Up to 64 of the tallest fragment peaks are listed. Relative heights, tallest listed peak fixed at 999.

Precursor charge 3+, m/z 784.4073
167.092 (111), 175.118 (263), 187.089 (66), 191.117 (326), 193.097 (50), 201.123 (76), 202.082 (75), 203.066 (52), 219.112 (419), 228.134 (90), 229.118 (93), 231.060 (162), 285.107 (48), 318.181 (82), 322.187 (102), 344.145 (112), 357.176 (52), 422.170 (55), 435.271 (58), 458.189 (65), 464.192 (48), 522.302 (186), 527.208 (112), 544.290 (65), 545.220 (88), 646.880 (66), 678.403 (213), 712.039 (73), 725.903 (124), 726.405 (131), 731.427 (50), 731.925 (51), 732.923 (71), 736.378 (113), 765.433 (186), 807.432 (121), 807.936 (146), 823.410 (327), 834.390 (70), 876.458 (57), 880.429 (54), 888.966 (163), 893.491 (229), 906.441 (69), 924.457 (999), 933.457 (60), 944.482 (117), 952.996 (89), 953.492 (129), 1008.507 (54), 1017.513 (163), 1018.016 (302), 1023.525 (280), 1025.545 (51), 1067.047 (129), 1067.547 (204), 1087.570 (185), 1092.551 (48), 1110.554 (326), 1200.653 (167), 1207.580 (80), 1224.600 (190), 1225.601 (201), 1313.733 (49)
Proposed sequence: AFVEQYYHILH(cam)QSPGLVHR (probable)
Elemental formula: C109H159N31O28
Monoisotopic mass: 2350.1971 Da
Matched intensity: 47%
Bonds covered: 13 of 18
Neutral mass: 2350.200 Da
Stretches of unproven order: A1-F2, P14-H18
Labelled peaks: 175.118 y1, 678.403 y6, 765.433 y7, 893.491 y8, 1087.570 y9, 544.290 y9++, 1200.653 y10, 1313.733 y11, 725.903 y12++, 807.432 y13++, 888.966 y14++, 952.996 y15++, 1017.513 y16++, 1067.047 y17++, 219.112 b2, 318.181 b3, 876.458 y8-NH3, 944.482 y15-NH3++, 1008.507 y16-H2O++, 191.117 a2, 357.176 VEQ internal, 464.192 YYH internal, 726.405 y12++ isotope, 807.936 y13++ isotope, 953.492 y15++ isotope, 1018.016 y16++ isotope, 1067.547 y17++ isotope

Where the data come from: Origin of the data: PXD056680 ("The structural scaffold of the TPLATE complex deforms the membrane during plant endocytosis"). The sample originates from Arabidopsis thaliana. Enzyme: trypsin.